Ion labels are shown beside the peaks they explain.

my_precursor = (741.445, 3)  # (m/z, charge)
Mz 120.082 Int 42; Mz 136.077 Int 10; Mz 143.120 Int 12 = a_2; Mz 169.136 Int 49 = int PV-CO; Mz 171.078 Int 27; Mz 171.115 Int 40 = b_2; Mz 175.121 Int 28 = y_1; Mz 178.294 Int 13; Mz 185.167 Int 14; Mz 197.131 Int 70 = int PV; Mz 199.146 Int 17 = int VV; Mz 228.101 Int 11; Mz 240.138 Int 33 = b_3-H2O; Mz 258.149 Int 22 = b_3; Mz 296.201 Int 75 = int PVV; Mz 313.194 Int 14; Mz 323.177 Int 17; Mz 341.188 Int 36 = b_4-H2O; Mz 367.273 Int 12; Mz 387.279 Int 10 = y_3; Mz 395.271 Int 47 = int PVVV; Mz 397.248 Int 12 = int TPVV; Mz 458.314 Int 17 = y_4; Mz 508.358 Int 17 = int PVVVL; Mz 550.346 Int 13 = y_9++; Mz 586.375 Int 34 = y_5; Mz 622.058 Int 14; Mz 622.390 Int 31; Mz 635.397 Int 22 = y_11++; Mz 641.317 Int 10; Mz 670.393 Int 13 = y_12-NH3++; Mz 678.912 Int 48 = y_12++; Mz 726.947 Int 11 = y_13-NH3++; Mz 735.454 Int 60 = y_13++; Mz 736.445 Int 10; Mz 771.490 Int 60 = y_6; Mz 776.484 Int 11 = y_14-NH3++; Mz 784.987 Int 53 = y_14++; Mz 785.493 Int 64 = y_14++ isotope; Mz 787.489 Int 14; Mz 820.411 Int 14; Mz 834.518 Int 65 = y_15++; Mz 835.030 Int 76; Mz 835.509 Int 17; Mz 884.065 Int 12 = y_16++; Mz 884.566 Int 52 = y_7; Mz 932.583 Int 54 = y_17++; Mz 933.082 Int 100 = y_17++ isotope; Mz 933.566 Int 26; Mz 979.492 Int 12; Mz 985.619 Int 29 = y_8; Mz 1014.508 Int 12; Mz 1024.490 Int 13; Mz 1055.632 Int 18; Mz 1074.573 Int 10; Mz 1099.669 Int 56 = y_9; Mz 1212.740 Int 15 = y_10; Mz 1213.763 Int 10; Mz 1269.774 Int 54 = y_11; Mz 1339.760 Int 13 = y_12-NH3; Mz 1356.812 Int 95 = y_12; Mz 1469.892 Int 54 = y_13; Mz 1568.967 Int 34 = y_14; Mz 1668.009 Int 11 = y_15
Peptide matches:
  IGSTPVVVLSGLNTIK[Carbamidomethyl]QALVR	0.90
Modifications: carbamidomethylation on K16 | Molecular formula: C99H176N28O29 | Calculated mass: 2221.3158 Da | Bonds covered: 18 of 20 | Observed mass: 2221.313 Da | Order not fixed by the main ion series: I1-G2, L19-V20

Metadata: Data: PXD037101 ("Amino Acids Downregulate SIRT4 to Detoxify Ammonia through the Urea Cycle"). Species: Mus musculus. The study asks how amino acids regulate ammonia removal and shows that SIRT4 removes lysine carbamylation from ornithine transcarbamylase (OTC K307) to inactivate it. These two runs are carbamyl-lysine-enriched peptide analyses of mouse liver, used to screen for carbamylated proteins. Experimental condition: material: liver; extract: carbamyl-lysine peptide immunoenrichment. enzyme=trypsin. Instrument: Orbitrap Fusion Lumos; fragmentation: HCD.